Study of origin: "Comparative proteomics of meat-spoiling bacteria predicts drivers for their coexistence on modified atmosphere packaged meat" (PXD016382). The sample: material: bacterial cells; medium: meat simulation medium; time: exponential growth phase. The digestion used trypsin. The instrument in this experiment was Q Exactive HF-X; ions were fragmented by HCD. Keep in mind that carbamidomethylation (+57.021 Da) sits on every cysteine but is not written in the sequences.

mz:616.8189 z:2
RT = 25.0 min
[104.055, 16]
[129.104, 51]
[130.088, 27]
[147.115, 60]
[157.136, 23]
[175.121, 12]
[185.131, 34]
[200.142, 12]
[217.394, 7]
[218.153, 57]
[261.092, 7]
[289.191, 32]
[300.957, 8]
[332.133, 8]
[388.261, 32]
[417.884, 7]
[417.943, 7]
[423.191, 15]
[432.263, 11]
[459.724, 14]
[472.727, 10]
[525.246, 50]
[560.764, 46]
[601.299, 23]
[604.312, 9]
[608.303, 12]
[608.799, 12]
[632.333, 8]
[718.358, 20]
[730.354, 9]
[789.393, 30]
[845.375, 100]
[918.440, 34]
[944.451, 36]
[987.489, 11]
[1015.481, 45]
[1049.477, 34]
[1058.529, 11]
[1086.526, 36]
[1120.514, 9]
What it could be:
1. REVTDEDVAAK, probability 99%
Error: +15.2 ppm | Matched intensity: 61% | Bonds covered: 6 of 10 | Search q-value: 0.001 | Protein's organism: Carnobacterium maltaromaticum | Precursor neutral mass: 1231.623 Da | Order not shown by the fragments: R1-D5
Peak annotations: y1-H2O = 129.104 | y1-NH3 = 130.088 | y1 = 147.115 | y2-H2O = 200.142 | y2 = 218.153 | y3 = 289.191 | y4 = 388.261 | b7++ = 423.191 | b8++ = 472.727 | b5 = 601.299 | parent-NH3++ = 608.303 | parent-NH3++ M+1 = 608.799 | y6 = 632.333 | b6 = 730.354 | b7 = 845.375 | b8 = 944.451 | a9 = 987.489 | b9 = 1015.481 | a10 = 1058.529 | b10 = 1086.526